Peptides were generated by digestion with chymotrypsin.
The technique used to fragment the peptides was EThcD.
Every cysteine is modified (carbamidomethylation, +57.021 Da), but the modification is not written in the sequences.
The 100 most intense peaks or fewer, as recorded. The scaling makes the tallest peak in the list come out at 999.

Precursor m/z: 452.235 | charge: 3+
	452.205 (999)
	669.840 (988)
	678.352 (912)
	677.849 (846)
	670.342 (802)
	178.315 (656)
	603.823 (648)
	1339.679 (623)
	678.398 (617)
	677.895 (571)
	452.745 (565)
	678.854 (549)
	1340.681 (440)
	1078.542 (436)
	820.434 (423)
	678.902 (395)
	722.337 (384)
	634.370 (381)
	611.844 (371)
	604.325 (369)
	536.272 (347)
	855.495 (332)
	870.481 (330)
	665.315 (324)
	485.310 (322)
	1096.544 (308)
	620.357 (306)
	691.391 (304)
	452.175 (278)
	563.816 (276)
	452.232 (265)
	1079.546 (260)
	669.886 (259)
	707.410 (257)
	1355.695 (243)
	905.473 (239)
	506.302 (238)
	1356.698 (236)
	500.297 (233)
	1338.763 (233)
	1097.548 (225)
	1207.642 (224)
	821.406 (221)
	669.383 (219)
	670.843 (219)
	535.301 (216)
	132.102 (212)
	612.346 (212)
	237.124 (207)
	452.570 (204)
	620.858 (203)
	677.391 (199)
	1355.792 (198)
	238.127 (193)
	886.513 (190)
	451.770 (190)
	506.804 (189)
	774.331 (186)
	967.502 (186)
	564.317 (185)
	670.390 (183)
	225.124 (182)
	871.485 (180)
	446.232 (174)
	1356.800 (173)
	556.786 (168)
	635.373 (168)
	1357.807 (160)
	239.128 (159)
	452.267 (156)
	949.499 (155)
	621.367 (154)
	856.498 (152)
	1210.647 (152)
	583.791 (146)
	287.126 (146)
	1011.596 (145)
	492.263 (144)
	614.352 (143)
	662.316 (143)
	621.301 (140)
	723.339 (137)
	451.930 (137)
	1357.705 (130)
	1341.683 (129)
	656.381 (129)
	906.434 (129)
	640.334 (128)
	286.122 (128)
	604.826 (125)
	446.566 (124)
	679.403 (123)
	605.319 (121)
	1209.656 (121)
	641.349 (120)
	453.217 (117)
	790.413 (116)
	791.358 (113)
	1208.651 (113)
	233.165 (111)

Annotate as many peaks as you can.
* 225.124 = b(2)-H2O
* 446.232 = p-H2O^3
* 446.566 = p-H2O^3 13C
* 452.232 = p^3
* 452.570 = p^3 13C
* 485.310 = int. VKEK
* 492.263 = y(8)^2
* 535.301 = z(4)
* 536.272 = c(4)
* 556.786 = y(9)^2
* 603.823 = c(10)^2
* 604.325 = c(10)^2 13C
* 604.826 = c(10)^2 13C2
* 605.319 = z(10)^2
* 634.370 = z(5)
* 635.373 = z(5)+H
* 677.849 = p^2
* 678.352 = p^2 13C
* 678.854 = p^2 13C2
* 691.391 = z(6)
* 707.410 = y(6)
* 722.337 = c(6)
* 723.339 = c(6) 13C
* 820.434 = z(7)
* 821.406 = c(7)
* 949.499 = c(8)
* 967.502 = z(8)
* 1078.542 = c(9)
* 1079.546 = c(9) 13C
* 1096.544 = z(9)
* 1097.548 = z(9)+H
* 1207.642 = y(10)-H2O
* 1208.651 = y(10)-H2O 13C
* 1209.656 = y(10)-H2O 13C2

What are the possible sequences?
ELEFEGVKEKF
Assignment confidence: near certain